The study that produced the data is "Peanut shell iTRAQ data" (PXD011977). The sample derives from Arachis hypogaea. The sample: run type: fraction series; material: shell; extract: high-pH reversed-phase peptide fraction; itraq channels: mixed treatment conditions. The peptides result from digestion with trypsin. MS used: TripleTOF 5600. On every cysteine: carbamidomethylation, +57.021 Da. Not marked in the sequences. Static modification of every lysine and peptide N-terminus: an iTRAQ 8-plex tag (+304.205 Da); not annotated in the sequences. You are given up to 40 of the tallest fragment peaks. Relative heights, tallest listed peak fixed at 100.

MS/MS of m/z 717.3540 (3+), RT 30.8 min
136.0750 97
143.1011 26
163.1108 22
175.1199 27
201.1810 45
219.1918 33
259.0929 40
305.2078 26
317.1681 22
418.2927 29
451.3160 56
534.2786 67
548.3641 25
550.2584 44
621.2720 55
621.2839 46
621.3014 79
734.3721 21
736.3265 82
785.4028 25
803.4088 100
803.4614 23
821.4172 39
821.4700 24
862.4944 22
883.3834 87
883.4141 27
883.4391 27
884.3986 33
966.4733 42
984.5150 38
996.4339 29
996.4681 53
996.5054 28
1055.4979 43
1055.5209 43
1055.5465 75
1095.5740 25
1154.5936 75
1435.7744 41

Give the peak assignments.
175.1199 → y1
550.2584 → y6
621.3014 → y7
736.3265 → y8
883.3834 → y9
996.4681 → y10
534.2786 → b2
821.4172 → b5
1055.5209 → b7
1154.5936 → b8
803.4088 → b5-H2O
966.4733 → b6-H2O
136.0750 → Imm-Y

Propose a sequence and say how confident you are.
1. NDVTSYAVIFDAGSSGSR: secure

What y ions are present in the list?
y1, y6, y7, y8, y9 and y10.

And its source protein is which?
Apyrase (Ahy_B06g084339, A0A444YRM9), residues 55 to 72.